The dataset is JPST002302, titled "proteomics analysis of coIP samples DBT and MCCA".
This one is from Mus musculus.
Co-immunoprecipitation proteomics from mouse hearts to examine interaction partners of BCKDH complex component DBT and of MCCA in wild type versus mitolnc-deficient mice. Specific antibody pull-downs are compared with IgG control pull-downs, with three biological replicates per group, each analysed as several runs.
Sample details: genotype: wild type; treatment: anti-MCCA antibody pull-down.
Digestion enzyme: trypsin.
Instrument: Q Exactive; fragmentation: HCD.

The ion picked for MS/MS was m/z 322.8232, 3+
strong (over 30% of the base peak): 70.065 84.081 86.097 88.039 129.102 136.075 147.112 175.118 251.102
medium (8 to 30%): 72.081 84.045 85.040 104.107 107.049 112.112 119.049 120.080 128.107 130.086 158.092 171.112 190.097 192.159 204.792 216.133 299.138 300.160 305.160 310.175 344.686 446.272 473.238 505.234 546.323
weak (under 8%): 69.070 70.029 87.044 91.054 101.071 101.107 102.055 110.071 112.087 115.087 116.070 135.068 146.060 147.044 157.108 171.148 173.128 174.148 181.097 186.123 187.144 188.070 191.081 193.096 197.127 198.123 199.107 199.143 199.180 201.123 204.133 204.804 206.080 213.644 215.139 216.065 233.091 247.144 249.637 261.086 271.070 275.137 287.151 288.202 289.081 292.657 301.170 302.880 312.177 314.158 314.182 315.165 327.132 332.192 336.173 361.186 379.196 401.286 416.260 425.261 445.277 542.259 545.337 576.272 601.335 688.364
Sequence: DYSKYYK
Reliability: confident, 99%
Explained intensity: 43%; Measured neutral mass: 965.448 Da
Annotated peaks:
ion	m/z
y1	147.112
y2	310.175
y3	473.238
y4	601.335
y4++	301.170
y5	688.364
y5++	344.686
y1-H2O	129.102
y1-NH3	130.086
y4-NH3++	292.657
y5-NH3++	336.173
b2-H2O	261.086
a1	88.039
a2	251.102
int. YSK-H2O	361.186
int. YSK	379.196
int. YSKY	542.259
imm(K-NH3)	84.081
imm(K)	101.107
imm(Y)	136.075